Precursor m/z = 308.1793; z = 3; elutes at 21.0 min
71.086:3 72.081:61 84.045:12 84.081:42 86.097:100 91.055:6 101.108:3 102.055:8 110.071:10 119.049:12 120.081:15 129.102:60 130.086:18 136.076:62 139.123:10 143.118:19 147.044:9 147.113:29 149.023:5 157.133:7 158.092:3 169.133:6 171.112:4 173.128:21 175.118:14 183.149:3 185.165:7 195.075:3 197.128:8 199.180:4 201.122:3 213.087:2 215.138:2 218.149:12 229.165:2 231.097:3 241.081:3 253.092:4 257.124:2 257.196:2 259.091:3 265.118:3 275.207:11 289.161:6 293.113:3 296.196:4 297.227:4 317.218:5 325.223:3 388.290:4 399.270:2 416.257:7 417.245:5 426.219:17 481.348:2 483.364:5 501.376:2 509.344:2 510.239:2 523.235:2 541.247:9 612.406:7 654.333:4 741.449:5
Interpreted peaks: 147.113 [y1 +K]; 275.207 [y2 +K]; 388.290 [y3 +I]; 501.376 [y4 +L]; 293.113 [b2 +YE]; 129.102 [y1-H2O]; 130.086 [y1-NH3]; 257.196 [y2-H2O]; 483.364 [y4-H2O]; 612.406 [y5-H2O]; 741.449 [y6-H2O]; 265.118 [a2]; 84.045 [E-H2O immonium]; 84.081 [K-NH3 immonium]; 86.097 [L/I immonium]; 101.108 [K immonium]; 102.055 [E immonium]; 136.076 [Y immonium]
Interpretation: YEELIKK [50%]; alternatively YEELLKK [50%]
The sequence fits with Ile and with Leu.

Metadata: In terms of species, the sample is from Schistosoma mansoni. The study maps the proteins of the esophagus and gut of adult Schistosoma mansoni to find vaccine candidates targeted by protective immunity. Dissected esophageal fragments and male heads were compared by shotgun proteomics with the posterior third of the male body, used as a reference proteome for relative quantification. Sample details: material: male head; time: adult, 45 days after mouse infection; sex: male. The peptides result from digestion with trypsin.